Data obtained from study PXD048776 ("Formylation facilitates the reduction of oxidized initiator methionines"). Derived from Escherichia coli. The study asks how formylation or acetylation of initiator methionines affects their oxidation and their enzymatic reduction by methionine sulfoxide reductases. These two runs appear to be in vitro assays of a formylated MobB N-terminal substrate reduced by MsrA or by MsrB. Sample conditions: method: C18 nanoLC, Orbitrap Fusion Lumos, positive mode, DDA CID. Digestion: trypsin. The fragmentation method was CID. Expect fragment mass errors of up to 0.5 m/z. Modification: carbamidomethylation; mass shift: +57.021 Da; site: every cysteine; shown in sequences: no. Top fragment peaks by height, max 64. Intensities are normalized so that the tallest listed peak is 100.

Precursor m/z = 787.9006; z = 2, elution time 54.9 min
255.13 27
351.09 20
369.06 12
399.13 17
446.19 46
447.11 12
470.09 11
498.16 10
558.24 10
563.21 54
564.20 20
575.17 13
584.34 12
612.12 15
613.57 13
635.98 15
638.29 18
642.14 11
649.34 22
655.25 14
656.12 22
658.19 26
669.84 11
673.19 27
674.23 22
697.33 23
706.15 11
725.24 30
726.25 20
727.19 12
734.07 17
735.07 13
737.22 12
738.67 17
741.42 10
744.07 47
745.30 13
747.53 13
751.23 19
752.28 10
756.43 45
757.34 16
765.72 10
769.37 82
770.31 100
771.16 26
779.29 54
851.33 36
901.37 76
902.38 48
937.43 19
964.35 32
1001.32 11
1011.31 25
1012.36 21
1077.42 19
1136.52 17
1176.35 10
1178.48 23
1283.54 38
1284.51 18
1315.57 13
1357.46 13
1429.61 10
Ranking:
1. [+26.0157]-HQFAQSLNYEIAK, uncertain
Precursor neutral mass: 1573.787 Da
Fragment ions:
b(5): 638.29
b(6): 725.24
y(6): 737.22
prec-18(2+): 779.29
y(8): 937.43
y(10): 1136.52
y(11): 1283.54
y(11) 13C: 1284.51
b(11): 1357.46